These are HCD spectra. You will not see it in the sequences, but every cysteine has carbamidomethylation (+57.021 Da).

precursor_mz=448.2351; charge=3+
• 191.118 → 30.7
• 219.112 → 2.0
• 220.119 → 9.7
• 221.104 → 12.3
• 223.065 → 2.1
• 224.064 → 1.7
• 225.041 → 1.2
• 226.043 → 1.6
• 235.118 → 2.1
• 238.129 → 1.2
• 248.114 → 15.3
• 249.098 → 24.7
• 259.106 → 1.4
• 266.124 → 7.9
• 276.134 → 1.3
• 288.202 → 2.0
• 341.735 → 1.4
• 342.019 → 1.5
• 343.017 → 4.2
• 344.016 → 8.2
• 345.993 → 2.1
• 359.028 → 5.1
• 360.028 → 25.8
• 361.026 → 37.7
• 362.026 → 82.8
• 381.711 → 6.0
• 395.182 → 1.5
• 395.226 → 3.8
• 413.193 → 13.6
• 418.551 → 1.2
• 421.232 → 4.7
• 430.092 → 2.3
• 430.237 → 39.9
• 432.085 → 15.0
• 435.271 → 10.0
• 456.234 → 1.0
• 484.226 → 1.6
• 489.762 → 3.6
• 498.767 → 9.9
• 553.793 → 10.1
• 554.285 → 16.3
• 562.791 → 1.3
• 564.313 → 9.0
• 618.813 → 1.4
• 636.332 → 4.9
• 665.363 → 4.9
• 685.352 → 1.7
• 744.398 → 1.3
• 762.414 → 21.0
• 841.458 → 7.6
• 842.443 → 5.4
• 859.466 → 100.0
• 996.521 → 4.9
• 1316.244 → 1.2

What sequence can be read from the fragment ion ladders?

The precursor has m/z 448.2351 and charge 3+, which gives a neutral mass of 1341.683 Da.

y ladder, starting at 19.018 for water plus a proton, read from the C-terminus:
y2 288.202: +269.184 = a gap (could be L/I + R, in either order)
y3 435.271: +147.069 = F
y4 564.313: +129.042 = E
y5 665.363: +101.050 = T
y6 762.414: +97.051 = P
y7 859.466: +97.052 = P
y8 996.521: +137.055 = H
Between the last y ion and the whole peptide (MH+): 346.17 = a stretch of undetermined residues

The b ladder begins at 1.007 (a proton) and is read from the N-terminus:
b2 219.112: +218.105 = a gap (could be A + F, in either order)
b4 484.226: +265.114 = a gap (could be H + Q, in either order)

From b 219.112, y 996.521 and the neutral mass: 128.07 = Q

Result: (218.105 Da)QHPPTEF(269.184 Da), incomplete where a mass is shown.

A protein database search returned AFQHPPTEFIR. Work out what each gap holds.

218.105: AF, 218.106 by calculation
269.184: IR, 269.185 by calculation
The peptide's calculated mass is 1341.683 Da.

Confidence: 99%
Annotated peaks:
- y2, 288.202
- y3, 435.271
- y4, 564.313
- y5, 665.363
- y6, 762.414
- y6^2, 381.711
- y7, 859.466
- y7^2, 430.237
- y8, 996.521
- y8^2, 498.767
- y9^2, 562.791
- y10^2, 636.332
- b2, 219.112
- b4, 484.226
- y6-H2O, 744.398
- y7-H2O, 841.458
- y7-NH3, 842.443
- y7-H2O^2, 421.232
- y8-H2O^2, 489.762
- y9-H2O^2, 553.793
- y9-NH3^2, 554.285
- a2, 191.118
- a4, 456.234
- HP internal, 235.118
- QH-CO internal, 238.129
- QH internal, 266.124
- FQ internal, 276.134
- FQH internal, 413.193
- PPTEFI internal, 685.352